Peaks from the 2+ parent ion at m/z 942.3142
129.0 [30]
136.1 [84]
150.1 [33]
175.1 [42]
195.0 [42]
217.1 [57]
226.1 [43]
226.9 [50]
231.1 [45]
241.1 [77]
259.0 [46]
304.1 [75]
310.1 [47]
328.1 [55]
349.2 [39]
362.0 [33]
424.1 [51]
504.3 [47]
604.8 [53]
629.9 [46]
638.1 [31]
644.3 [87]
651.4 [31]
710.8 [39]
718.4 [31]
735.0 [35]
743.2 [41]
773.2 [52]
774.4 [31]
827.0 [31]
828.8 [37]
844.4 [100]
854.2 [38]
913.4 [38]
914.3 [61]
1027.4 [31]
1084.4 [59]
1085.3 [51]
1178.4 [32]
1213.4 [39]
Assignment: EES[+79.9663]EEGNSAES[+79.9663]AAEER
Certainty: 0.55
Also possible: EESEEGNS[+79.9663]AES[+79.9663]AAEER - 0.45
Assignments, assuming the first:
m/z 844.4: y(8)-H3PO4 or b(8)-H3PO4
m/z 644.3: y(6)-H3PO4
m/z 241.1: b(2)-H2O
m/z 304.1: y(2)
m/z 328.1: b(3)-H3PO4
m/z 773.2: y(7)-H3PO4
m/z 504.3: y(4)
m/z 259.0: b(2)
m/z 231.1: a(2)
m/z 175.1: y(1)
m/z 774.4: y(7)-H3PO4 M+1

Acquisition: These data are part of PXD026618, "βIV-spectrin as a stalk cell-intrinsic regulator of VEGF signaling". The biological source of the sample is Mus musculus. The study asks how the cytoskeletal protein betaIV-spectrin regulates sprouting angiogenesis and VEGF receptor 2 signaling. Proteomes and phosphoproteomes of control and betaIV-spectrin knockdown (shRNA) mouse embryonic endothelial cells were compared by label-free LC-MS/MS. For these measurements the instrument was Orbitrap Fusion Lumos. Low-resolution MS/MS; allow 0.5 m/z on fragment masses.